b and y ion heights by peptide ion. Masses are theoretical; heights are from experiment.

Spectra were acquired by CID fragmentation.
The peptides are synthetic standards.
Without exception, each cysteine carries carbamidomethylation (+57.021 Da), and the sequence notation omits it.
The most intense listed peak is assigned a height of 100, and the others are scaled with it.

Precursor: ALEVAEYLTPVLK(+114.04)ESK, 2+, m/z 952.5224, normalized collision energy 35
314.171 2 b3+
363.187 3 y3+
413.239 4 b4+
484.277 5 b5+
564.835 1 y9++
605.325 10 y4+
613.319 9 b6+
646.366 2 y10++
710.888 2 y11++
718.409 12 y5+
746.406 5 y12++
771.432 1 b13++
776.383 26 b7+
795.940 7 y13++
817.478 6 y6+
835.954 1 b14++
860.462 11 y14++
879.470 4 b15++
889.467 29 b8+
914.531 100 y7+
990.514 20 b9+
1015.578 88 y8+
1128.662 44 y9+
1186.635 4 b11+
1291.726 32 y10+
1299.719 3 b12+
1420.768 15 y11+
1491.805 10 y12+
1541.857 4 b13+
1590.874 1 y13+
1670.900 3 b14+
1757.932 1 b15+

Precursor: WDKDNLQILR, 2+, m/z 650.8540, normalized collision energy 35
288.203 7 y2+
302.114 3 b2+
401.287 9 y3+
430.208 2 b3+
436.253 1 y7++
450.714 1 b7++
500.301 41 y8++
529.346 19 y4+
545.235 10 b4+
557.814 16 y9++
563.798 4 b9++
642.430 100 y5+
756.473 23 y6+
772.362 4 b6+
871.500 40 y7+
900.421 3 b7+
999.595 11 y8+
1013.505 4 b8+
1114.621 3 y9+
1126.589 8 b9+

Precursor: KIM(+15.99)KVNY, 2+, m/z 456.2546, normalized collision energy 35
182.081 21 y1+
242.186 12 b2+
262.147 18 y4++
296.124 35 y2+
308.696 6 b5++
365.718 76 b6++
389.222 56 b3+
392.207 15 y6++
395.193 9 y3+
517.317 24 b4+
523.287 35 y4+
616.385 47 b5+
670.323 76 y5+
730.428 18 b6+
783.407 100 y6+

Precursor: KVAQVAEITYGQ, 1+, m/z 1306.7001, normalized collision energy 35
427.266 1 b4+
526.335 4 b5+
581.293 2 y5+
597.372 6 b6+
710.336 3 y6+
726.414 14 b7+
781.373 1 y7+
839.499 62 b8+
940.546 38 b9+
1008.500 3 y9+
1079.537 2 y10+
1103.609 100 b10+
1160.631 59 b11+
1178.605 6 y11+

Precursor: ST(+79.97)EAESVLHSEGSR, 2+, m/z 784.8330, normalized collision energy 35
262.151 3 y2+
269.053 2 b2+
319.172 24 y3+
393.199 1 y7++
398.096 2 b3+
442.733 5 y8++
448.215 14 y4+
469.133 4 b4+
486.249 4 y9++
517.713 5 b9++
535.247 65 y5+
550.770 21 y10++
561.229 1 b10++
586.289 54 y11++
598.176 5 b5+
625.750 2 b11++
650.810 82 y12++
654.261 7 b12++
672.306 100 y6+
685.208 5 b6+
697.777 6 b13++
741.317 6 y13++
785.390 1 y7+
884.458 22 y8+
897.360 2 b8+
971.490 61 y9+
1034.419 16 b9+
1100.533 21 y10+
1121.451 3 b10+
1171.570 14 y11+
1250.494 6 b11+
1394.547 2 b13+

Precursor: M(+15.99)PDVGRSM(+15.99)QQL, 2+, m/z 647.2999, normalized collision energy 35
245.095 11 b2+
260.160 5 y2+
360.122 15 b3+
380.176 2 b7++
388.219 8 y3+
453.694 2 b8++
459.191 34 b4+
467.742 6 y8++
516.212 16 b5+
517.723 15 b9++
525.256 11 y9++
573.782 10 y10++
581.753 100 b10++
622.286 13 y5+
759.345 6 b7+
778.388 5 y6+
835.409 50 y7+
906.381 11 b8+
934.477 24 y8+
1034.439 15 b9+
1049.504 6 y9+

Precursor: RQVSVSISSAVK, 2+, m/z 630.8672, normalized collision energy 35
246.181 19 y2+
285.167 2 b2+
317.218 8 y3+
329.188 3 b6++
384.235 6 b3+
385.730 15 b7++
404.250 12 y4+
429.246 14 b8++
439.253 2 y9++
471.267 5 b4+
472.762 3 b9++
491.282 22 y5+
508.280 8 b10++
552.817 4 y11++
557.814 2 b11++
570.336 24 b5+
604.366 11 y6+
657.368 23 b6+
691.398 11 y7+
770.452 37 b7+
790.467 3 y8+
857.484 21 b8+
877.499 7 y9+
944.516 18 b9+
976.567 5 y10+
1015.553 100 b10+
1104.626 14 y11+
1114.621 91 b11+

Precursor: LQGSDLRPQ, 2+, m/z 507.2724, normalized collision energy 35
147.076 2 y1+
242.150 33 b2+
244.129 14 y2+
299.171 4 b3+
385.711 2 b7++
386.203 1 b4+
400.230 10 y3+
434.238 7 b8++
450.730 15 y8++
501.230 6 b5+
513.314 13 y4+
614.314 3 b6+
628.341 7 y5+
715.373 6 y6+
770.416 16 b7+
772.395 100 y7+
867.468 5 b8+

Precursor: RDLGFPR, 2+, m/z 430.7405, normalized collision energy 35
175.119 12 y1+
272.135 31 b2+
385.219 3 b3+
419.240 3 y3+
442.241 5 b4+
476.262 11 y4+
589.309 100 b5+
686.362 10 b6+
704.373 22 y6+

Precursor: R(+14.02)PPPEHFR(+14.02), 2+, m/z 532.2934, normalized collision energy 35
189.135 48 y1+
231.645 1 b4++
268.177 27 b2+
336.203 4 y2+
350.182 18 y5++
365.230 56 b3+
398.709 36 y6++
438.230 53 b7++
447.235 82 y7++
462.282 6 b4+
473.262 100 y3+
591.325 87 b5+
602.305 4 y4+
699.357 19 y5+
728.384 47 b6+
796.410 45 y6+
875.452 96 b7+
893.463 99 y7+

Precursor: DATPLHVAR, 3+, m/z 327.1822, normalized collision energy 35
187.071 11 b2+
241.645 3 y4++
246.156 1 y2+
288.119 6 b3+
298.187 1 y5++
345.224 5 y3+
346.714 53 y6++
397.238 100 y7++
432.756 2 y8++
482.283 1 y4+

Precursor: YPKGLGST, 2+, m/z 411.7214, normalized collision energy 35
120.066 12 y1+
207.098 12 y2+
261.123 29 b2+
264.119 6 y3+
330.190 100 y7++
352.192 29 b7++
377.203 3 y4+
389.218 26 b3+
434.225 6 y5+
559.324 32 b5+
562.320 82 y6+
616.345 38 b6+
659.372 94 y7+
703.377 100 b7+